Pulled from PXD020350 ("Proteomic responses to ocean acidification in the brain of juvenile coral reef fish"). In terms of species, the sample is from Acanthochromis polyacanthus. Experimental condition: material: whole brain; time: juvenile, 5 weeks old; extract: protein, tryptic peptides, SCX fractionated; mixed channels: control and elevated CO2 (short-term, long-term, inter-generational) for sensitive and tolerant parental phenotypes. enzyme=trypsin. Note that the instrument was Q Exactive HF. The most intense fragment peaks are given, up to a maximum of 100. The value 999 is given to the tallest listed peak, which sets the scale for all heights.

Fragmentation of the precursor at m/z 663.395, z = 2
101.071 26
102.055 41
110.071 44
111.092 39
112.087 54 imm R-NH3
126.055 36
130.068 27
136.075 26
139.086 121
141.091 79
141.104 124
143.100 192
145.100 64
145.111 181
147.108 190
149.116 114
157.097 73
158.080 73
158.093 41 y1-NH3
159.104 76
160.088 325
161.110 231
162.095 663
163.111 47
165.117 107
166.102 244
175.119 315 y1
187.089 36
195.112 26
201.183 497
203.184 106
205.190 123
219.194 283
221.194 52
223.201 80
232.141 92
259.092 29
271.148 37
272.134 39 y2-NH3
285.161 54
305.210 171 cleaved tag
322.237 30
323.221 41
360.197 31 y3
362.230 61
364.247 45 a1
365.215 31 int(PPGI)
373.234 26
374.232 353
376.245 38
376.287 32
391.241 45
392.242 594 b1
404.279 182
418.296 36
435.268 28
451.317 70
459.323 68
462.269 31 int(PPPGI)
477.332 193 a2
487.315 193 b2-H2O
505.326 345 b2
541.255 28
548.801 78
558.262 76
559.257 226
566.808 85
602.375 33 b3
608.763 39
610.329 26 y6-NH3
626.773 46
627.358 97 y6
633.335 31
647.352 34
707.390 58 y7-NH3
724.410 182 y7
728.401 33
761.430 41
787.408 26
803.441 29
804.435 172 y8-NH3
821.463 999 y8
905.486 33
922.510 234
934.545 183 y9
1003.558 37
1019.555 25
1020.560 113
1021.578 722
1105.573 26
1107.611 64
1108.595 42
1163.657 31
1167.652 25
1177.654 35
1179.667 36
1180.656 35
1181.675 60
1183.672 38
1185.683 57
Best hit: (+304.21)-SLPPPGIANR - 99%
Formula: C52[13C]7H100N17[15N]O16
Share of listed intensity explained: 32%
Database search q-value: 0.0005
Species: Acanthochromis polyacanthus
Precursor neutral mass: 1324.775 Da
Stretches of unproven order: P5-I7, A8-N9